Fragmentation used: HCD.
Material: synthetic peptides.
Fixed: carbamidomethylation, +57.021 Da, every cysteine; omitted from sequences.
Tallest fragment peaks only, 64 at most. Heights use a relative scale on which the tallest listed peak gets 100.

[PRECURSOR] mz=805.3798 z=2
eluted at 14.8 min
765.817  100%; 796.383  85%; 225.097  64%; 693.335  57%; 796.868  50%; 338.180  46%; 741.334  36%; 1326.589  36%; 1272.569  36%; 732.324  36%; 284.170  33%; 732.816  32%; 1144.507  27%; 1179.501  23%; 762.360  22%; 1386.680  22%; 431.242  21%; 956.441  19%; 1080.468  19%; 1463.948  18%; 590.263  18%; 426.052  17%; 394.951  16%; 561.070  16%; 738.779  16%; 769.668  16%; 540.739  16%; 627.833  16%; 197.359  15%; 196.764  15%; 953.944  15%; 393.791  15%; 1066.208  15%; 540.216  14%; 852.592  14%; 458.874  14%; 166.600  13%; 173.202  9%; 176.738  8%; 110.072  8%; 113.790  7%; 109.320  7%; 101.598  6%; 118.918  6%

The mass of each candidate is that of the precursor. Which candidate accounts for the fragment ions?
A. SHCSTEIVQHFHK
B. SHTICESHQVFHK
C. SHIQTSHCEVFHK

Best fit: C
How many b and y ions does each candidate match? 8 for A, 10 for B and 14 for C.

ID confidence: very strong, 99%
Fragment annotation: y2+ +HK 284.170, y3+ +F 431.242, y7+ 956.441, y9+ +TS 1144.507, y10+ +Q 1272.569, y11++ +I 693.335, b2+ +SH 225.097, b3+ +I 338.180, b9+ 1080.468, b9++ 540.739, b10+ +V 1179.501, b10++ 590.263, b11+ +F 1326.589, b12++ +H 732.324, p-H2O++ 796.383, p-NH3++ 796.868, imm(H) 110.072